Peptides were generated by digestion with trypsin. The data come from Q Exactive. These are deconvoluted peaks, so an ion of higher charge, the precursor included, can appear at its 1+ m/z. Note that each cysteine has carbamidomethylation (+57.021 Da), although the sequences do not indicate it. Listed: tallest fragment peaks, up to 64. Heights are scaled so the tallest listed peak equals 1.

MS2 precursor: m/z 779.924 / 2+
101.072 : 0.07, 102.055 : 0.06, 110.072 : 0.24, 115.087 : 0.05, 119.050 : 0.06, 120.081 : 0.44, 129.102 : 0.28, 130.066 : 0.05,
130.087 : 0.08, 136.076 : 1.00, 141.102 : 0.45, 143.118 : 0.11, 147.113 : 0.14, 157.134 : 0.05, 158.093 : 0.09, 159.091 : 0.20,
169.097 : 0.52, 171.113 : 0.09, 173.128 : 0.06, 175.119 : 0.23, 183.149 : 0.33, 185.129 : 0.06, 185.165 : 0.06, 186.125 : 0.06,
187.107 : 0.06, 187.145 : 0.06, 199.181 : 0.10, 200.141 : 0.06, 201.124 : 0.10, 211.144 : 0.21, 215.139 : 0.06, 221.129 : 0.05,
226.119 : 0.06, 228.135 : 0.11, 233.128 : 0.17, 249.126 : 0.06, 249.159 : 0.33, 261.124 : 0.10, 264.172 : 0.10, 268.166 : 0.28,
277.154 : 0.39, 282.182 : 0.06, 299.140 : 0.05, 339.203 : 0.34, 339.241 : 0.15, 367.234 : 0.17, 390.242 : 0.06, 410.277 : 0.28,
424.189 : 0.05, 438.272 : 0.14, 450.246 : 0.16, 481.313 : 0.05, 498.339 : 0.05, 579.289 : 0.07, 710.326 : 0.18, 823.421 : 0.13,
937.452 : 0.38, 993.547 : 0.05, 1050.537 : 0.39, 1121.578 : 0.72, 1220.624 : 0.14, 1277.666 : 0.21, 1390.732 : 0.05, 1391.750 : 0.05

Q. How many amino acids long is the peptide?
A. A total of 15 residues.

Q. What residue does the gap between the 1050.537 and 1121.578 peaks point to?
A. Difference 71.041, in line with alanine (A) (residue mass 71.037).

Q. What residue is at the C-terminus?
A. Arginine, symbol R.

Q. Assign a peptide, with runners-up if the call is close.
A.
1) APLGVALNLMEAGFR (99%)

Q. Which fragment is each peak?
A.
102.055: imm(E)
120.081: imm(F)
141.102: a2
143.118: internal-LG-28
157.134: internal-AL-28
158.093: y1-17
169.097: b2
171.113: internal-LG
175.119: y1
183.149: internal-PL-28
185.129: internal-AL
200.141: internal-LN-28
211.144: internal-PL
228.135: internal-LN
264.172: b3-18
268.166: internal-PLG
282.182: b3
339.203: b4
367.234: internal-PLGV
410.277: a5
438.272: b5
450.246: y4
579.289: y5
710.326: y6
823.421: y7
937.452: y8
1050.537: y9
1121.578: y10
1277.666: y12

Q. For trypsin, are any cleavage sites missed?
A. No.

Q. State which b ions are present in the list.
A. b2, b3, b4 and b5.